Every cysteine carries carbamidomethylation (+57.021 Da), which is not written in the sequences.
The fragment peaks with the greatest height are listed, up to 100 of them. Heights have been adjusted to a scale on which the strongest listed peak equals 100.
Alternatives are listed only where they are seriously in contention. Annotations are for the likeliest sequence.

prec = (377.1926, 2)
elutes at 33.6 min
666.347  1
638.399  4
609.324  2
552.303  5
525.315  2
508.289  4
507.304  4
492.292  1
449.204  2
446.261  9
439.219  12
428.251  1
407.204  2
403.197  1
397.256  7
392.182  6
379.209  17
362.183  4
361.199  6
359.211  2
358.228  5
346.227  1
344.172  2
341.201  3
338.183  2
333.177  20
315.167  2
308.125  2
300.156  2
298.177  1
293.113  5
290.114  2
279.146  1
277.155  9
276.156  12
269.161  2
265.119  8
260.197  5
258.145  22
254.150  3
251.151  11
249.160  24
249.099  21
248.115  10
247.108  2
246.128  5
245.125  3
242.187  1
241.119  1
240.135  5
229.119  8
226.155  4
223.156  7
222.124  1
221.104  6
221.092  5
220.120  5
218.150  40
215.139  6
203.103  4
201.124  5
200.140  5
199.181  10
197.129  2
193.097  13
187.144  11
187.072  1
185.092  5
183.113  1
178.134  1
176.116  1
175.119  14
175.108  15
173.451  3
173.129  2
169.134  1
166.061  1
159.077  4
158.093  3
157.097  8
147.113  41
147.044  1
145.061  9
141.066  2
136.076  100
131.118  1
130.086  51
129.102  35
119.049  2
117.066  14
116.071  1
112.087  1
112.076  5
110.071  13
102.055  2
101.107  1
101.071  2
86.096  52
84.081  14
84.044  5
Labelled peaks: 84.081 (Imm-K-NH3), 86.096 (Imm-L/I), 101.107 (Imm-K), 117.066 (a2), 129.102 (y1-H2O), 130.086 (y1-NH3), 136.076 (Imm-Y), 145.061 (b2), 147.113 (y1), 159.077 (internal-DA-CO), 187.072 (internal-DA), 193.097 (internal-GY-CO), 200.140 (y2-H2O), 201.124 (y2-NH3), 218.150 (y2), 221.092 (internal-GY), 229.119 (internal-ID), 249.160 (internal-YI-CO), 277.155 (internal-YI), 290.114 (b3-H2O), 300.156 (internal-IDA), 308.125 (b3), 315.167 (y3-H2O), 333.177 (y3), 392.182 (internal-YID), 403.197 (b4-H2O), 428.251 (y4-H2O), 446.261 (y4), 449.204 (internal-GYID), 609.324 (y5), 666.347 (y6)
Best match: SGYIDAK
Chance of being right: 0.99
Alternative assignments: none
PTMs: none
Formula: C33H52N8O12
Theoretical neutral mass: 752.3705 Da
Explained intensity: 58%
Bonds covered: 6 of 6
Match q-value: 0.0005
Species: Fusobacterium nucleatum
Neutral mass: 752.371 Da

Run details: The origin of the sample is Fusobacterium nucleatum subsp. nucleatum ATCC 23726. Sample details: strain: ATCC 23726; material: cells; genome: NZ_CP028109.1. enzyme=trypsin. The peptide ions were fragmented by HCD; the mass spectrometer was Orbitrap Fusion.